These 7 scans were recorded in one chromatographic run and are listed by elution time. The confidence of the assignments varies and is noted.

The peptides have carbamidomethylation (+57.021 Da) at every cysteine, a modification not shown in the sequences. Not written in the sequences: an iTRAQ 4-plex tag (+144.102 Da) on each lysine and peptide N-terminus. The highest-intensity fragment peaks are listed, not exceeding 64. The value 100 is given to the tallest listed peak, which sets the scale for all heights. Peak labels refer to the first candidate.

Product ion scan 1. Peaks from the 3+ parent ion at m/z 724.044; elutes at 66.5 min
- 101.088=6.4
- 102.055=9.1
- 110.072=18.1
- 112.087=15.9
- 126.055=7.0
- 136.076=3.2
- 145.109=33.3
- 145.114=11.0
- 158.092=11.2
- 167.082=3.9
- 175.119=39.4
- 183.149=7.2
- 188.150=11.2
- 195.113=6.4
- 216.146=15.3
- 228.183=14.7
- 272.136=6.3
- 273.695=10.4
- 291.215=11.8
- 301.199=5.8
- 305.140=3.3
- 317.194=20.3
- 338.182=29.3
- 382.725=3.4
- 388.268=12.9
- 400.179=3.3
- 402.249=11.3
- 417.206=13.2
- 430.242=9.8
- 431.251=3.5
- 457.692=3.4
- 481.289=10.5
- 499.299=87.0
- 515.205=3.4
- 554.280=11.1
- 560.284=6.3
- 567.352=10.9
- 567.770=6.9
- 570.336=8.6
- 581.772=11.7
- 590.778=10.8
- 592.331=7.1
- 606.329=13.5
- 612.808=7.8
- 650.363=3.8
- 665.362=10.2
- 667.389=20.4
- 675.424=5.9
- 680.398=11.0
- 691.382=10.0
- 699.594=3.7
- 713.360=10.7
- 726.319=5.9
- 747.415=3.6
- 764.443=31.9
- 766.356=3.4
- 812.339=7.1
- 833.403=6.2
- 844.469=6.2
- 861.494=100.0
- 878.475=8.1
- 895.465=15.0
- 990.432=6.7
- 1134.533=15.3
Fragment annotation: 175.12 is y1 +R, 402.25 is y3 +VQ, 570.34 is y5 +PA, 667.39 is y6 +P, 764.44 is y7 +P, 382.73 is y7++, 861.49 is y8 +P, 431.25 is y8++, 567.35 is y9++ +K, 680.40 is y11++ +PE, 216.15 is b1 +A, 317.19 is b2 +T, 158.09 is y1-NH3, 650.36 is y6-NH3, 747.42 is y7-NH3, 844.47 is y8-NH3, 878.48 is y15-H3PO4++, 713.36 is b6-H3PO4, 606.33 is b9-H3PO4++, 188.15 is a1, 691.38 is precursor-H3PO4+++, 195.11 is int. PP, 481.29 is int. PEK-H2O, 499.30 is int. PEK, 102.06 is Imm-E, 112.09 is Imm-R-NH3, 145.11 is cleaved tag
Match: ATPTES(+79.97)PEKPPPPAVQR [0.90] or ATPT(+79.97)ESPEKPPPPAVQR [0.10]
Order not shown by the fragments: P3-S6, P7-E8, P13-A14, V15-Q16

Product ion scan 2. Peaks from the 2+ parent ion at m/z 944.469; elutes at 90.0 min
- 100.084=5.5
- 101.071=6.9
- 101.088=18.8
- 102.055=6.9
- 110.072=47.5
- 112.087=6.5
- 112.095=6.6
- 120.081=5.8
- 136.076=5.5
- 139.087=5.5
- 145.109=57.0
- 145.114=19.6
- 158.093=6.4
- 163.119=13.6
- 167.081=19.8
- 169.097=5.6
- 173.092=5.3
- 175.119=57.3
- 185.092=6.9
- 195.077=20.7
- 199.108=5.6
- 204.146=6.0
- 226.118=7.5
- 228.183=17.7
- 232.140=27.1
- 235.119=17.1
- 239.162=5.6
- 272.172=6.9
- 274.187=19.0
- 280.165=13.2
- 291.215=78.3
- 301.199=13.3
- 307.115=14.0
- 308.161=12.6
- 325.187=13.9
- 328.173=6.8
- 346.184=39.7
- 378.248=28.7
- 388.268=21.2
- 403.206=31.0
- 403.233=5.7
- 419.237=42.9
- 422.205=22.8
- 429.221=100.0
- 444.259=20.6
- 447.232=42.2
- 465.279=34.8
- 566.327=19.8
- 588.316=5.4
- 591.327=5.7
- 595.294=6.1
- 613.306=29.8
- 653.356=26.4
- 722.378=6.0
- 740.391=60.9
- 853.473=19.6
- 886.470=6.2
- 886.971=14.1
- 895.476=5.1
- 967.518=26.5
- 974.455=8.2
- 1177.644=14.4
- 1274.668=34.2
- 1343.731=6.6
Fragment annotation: 291.22 is y1 +K, 378.25 is y2 +S, 465.28 is y3 +S, 566.33 is y4 +T, 653.36 is y5 +S, 740.39 is y6 +S, 853.47 is y7 +L, 967.52 is y8 +N, 1177.64 is y10 +PL, 232.14 is b1 +S, 346.18 is b2 +N, 447.23 is b3 +T, 274.19 is y1-NH3, 722.38 is y6-H2O, 1343.73 is y12-H3PO4, 328.17 is b2-H2O, 429.22 is b3-H2O, 613.31 is b5-H3PO4, 204.15 is a1, 419.24 is a3, 895.48 is precursor-H3PO4++, 199.11 is int. TP, 325.19 is int. PLN, 145.11 is cleaved tag
Match: SNTPS(+79.97)PLNLSSTSSK [0.99]
Order not shown by the fragments: P4-S5, P6-L7

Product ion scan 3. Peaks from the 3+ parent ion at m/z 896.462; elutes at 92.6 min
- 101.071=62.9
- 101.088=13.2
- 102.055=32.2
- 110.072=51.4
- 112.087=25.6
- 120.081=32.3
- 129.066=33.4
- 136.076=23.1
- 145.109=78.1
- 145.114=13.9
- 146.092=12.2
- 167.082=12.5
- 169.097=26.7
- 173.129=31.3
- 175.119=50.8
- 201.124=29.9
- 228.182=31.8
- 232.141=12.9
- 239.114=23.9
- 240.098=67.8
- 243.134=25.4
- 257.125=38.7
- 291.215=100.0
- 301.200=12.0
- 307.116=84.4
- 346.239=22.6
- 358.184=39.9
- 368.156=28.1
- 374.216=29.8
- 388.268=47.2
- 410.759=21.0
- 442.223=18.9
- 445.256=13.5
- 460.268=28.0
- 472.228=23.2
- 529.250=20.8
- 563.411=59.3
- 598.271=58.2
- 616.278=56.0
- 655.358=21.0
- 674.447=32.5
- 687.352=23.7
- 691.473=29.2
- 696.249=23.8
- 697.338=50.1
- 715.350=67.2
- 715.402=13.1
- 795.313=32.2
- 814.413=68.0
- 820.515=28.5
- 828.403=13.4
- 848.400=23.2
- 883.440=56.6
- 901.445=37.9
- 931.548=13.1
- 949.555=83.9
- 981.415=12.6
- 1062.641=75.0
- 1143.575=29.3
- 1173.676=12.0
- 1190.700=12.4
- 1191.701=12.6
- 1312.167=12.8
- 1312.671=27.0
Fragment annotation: 291.22 is y1 +K, 563.41 is y2 +K, 691.47 is y3 +Q, 346.24 is y3++, 820.52 is y4 +E, 410.76 is y4++, 949.56 is y5 +E, 1062.64 is y6 +I, 1190.70 is y7 +Q, 232.14 is b1 +S, 674.45 is y3-NH3, 931.55 is y5-H2O, 1173.68 is y7-NH3, 715.40 is y9-NH3++, 358.18 is b3-H3PO4, 472.23 is b4-H3PO4, 529.25 is b5-H3PO4, 616.28 is b6-H3PO4, 696.25 is b6-H2O, 715.35 is b7-H3PO4, 795.31 is b7-H2O, 814.41 is b8-H3PO4, 901.45 is b9-H3PO4, 981.42 is b9-H2O, 1143.58 is b11-H3PO4, 173.13 is int. SL-CO, 201.12 is int. SL, 243.13 is int. LE, 257.13 is int. QQ, 101.07 is Imm-Q, 102.06 is Imm-E, 145.11 is cleaved tag, 1191.70 is y7 isotope
Match: SGS(+79.97)NGSVVSLEQQQIEEQKK [0.95]
Order not shown by the fragments: G2-Q13

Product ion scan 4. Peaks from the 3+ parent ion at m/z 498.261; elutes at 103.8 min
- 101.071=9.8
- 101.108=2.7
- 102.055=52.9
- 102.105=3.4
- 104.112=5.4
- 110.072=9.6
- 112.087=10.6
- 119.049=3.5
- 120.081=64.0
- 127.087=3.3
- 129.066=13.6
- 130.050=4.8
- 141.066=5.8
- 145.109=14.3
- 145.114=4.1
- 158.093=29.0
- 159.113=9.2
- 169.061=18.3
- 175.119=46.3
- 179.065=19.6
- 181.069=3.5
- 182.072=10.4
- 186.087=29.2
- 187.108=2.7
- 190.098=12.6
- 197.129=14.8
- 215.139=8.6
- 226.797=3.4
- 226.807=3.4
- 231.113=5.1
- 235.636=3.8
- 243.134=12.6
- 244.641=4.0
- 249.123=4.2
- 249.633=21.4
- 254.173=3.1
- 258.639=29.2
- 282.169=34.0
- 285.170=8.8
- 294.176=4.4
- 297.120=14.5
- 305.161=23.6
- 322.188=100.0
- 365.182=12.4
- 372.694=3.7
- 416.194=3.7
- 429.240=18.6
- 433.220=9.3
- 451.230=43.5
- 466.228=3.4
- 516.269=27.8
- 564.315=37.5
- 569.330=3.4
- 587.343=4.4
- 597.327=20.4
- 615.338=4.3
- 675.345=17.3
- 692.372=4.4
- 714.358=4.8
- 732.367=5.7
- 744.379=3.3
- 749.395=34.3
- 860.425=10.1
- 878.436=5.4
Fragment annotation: 175.12 is y1 +R, 322.19 is y2 +F, 451.23 is y3 +E, 564.32 is y4 +L, 692.37 is y5 +Q, 749.40 is y6 +G, 878.44 is y7 +E, 282.17 is b1 +H, 429.24 is b2 +F, 516.27 is b3 +S, 258.64 is b3++, 615.34 is b4 +V, 744.38 is b5 +E, 372.69 is b5++, 158.09 is y1-NH3, 305.16 is y2-NH3, 433.22 is y3-H2O, 675.35 is y5-NH3, 732.37 is y6-NH3, 860.43 is y7-H2O, 249.63 is b3-H2O++, 597.33 is b4-H2O, 254.17 is a1, 587.34 is a4, 159.11 is int. SV-CO, 186.09 is int. GQ, 187.11 is int. SV, 215.14 is int. LE-CO, 243.13 is int. LE, 101.07 is Imm-Q, 102.06 is Imm-E, 110.07 is Imm-H, 112.09 is Imm-R-NH3, 120.08 is Imm-F, 145.11 is cleaved tag
Match: HFSVEGQLEFR [0.99]
Order not shown by the fragments: none

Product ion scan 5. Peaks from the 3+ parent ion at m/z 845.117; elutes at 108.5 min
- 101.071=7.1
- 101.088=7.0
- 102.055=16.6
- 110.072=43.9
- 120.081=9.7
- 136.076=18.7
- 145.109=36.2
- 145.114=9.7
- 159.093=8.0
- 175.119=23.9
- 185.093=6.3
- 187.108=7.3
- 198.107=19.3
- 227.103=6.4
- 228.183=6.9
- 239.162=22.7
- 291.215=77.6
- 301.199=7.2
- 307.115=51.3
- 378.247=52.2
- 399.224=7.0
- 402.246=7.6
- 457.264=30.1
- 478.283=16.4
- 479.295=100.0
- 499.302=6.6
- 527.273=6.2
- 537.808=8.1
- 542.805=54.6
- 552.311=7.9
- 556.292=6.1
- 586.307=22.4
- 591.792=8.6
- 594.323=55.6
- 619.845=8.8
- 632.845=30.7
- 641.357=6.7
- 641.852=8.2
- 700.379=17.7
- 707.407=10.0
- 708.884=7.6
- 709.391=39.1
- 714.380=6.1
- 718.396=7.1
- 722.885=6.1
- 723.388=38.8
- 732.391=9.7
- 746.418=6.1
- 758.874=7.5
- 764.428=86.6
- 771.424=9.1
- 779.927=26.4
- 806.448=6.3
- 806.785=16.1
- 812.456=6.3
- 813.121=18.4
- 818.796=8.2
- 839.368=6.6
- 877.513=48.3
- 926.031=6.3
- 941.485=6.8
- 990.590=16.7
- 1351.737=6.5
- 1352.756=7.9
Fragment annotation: 291.22 is y1 +K, 378.25 is y2 +S, 479.30 is y3 +T, 594.32 is y4 +D, 707.41 is y5 +I, 764.43 is y6 +G, 877.51 is y7 +L, 990.59 is y8 +L, 527.27 is b6++, 591.79 is b7++ +E, 746.42 is y6-H2O, 732.39 is y12-NH3++, 457.26 is b3-H3PO4, 586.31 is b4-H3PO4, 478.28 is b6-H3PO4++, 542.81 is b7-H3PO4++, 641.85 is b9-H3PO4++, 723.39 is b10-H3PO4++, 779.93 is b11-H3PO4++, 812.46 is precursor-H3PO4+++, 227.10 is int. EP, 399.22 is int. LGID, 402.25 is int. KE, 499.30 is int. EPK, 102.06 is Imm-E, 136.08 is Imm-Y, 145.11 is cleaved tag
Match: RSS(+79.97)EPKEPTYLLGIDTSK [0.55] or RS(+79.97)SEPKEPTYLLGIDTSK [0.40]

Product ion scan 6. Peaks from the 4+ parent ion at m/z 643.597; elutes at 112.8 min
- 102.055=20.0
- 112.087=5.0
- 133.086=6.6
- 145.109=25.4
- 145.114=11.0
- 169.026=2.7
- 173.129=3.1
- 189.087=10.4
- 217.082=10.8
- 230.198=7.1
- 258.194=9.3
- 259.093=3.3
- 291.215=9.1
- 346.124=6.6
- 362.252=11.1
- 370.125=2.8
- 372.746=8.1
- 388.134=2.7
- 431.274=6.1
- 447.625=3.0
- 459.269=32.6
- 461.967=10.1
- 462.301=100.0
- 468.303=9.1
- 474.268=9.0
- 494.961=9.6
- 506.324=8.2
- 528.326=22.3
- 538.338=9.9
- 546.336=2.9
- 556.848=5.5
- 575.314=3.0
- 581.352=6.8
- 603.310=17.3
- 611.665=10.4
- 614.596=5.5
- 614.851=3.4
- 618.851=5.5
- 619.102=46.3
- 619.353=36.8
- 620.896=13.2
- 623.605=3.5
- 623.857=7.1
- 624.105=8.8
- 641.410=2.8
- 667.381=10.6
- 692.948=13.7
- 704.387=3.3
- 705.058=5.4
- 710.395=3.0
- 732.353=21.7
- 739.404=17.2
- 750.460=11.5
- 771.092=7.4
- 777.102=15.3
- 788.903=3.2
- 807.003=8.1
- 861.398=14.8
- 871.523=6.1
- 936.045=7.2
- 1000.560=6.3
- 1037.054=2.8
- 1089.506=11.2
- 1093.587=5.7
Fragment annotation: 291.22 is y1 +K, 362.25 is y2 +A, 494.96 is y10+++, 258.19 is b1 +I, 474.27 is b3 +SE, 603.31 is b4 +E, 732.35 is b5 +E, 861.40 is b6 +E, 1089.51 is b8 +LD, 611.67 is b13+++, 431.27 is y3-H3PO4, 528.33 is y4-H3PO4, 641.41 is y5-H3PO4, 506.32 is y8-H3PO4++, 692.95 is y10-H3PO4++, 750.46 is y11-H3PO4++, 807.00 is y12-H3PO4++, 871.52 is y13-H3PO4++, 936.05 is y14-H3PO4++, 1000.56 is y15-H3PO4++, 230.20 is a1, 575.31 is a4, 619.10 is precursor-H3PO4++++, 346.12 is int. SEE, 370.13 is int. EEE-H2O, 388.13 is int. EEE, 102.06 is Imm-E, 112.09 is Imm-R-NH3, 145.11 is cleaved tag, 619.35 is precursor-H3PO4++++ isotope
Match: ISEEEELDTKLTRIPS(+79.97)AK [0.85] or ISEEEELDTKLT(+79.97)RIPSAK [0.10]
Order not shown by the fragments: S2-E3, L7-D8, T9-R13, I14-S16

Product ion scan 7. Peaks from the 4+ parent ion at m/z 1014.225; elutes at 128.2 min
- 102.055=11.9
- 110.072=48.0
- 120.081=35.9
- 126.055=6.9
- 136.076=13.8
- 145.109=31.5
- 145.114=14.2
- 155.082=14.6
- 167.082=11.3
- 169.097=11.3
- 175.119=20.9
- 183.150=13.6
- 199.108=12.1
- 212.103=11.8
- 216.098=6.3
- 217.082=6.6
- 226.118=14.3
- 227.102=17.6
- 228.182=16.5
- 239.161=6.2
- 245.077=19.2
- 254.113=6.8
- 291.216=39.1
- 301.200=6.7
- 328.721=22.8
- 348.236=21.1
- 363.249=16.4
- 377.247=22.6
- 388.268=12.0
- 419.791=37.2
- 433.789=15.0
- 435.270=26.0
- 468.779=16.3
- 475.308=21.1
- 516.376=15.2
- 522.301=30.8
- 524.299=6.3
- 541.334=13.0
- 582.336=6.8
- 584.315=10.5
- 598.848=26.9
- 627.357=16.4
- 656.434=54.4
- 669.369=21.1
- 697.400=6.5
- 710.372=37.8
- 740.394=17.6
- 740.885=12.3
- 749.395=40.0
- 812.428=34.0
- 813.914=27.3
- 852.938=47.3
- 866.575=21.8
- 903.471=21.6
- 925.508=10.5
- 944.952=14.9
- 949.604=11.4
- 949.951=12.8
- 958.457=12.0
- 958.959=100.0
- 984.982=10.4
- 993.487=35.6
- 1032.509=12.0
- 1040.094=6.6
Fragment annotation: 291.22 is y1 +K, 348.24 is y2 +G, 435.27 is y3 +S, 522.30 is y4 +S, 669.37 is y5 +F, 903.47 is y7 +YA, 1032.51 is y8 +E, 710.37 is y10++ +KD, 852.94 is y13++ +GLD, 516.38 is b2 +VK, 944.95 is y15-H3PO4++, 993.49 is y16-H3PO4++, 656.43 is b4-H3PO4, 328.72 is b4-H3PO4++, 377.25 is b5-H3PO4++, 866.58 is b6-H3PO4, 433.79 is b6-H3PO4++, 524.30 is b7-H2O++, 541.33 is b8-H3PO4++, 598.85 is b9-H3PO4++, 627.36 is b10-H3PO4++, 749.40 is b12-H3PO4++, 813.91 is b13-H3PO4++, 216.10 is int. TN, 217.08 is int. ED-CO, 245.08 is int. ED, 102.06 is Imm-E, 120.08 is Imm-F, 136.08 is Imm-Y, 145.11 is cleaved tag
Match: VKAS(+79.97)PITNDGEDEFVPS(+79.97)DGLDKDEYAFSSGK [0.99]
Order not shown by the fragments: V1-K2, A3-D18, G19-D21, K22-D23, Y25-A26

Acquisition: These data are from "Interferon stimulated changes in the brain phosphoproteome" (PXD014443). Biological source: Mus musculus. Conditions of this sample: material: primary astrocytes; extract: singly phosphorylated peptides; fraction: 2. Enzymatic digestion was performed using trypsin. Instrument of acquisition: Q Exactive.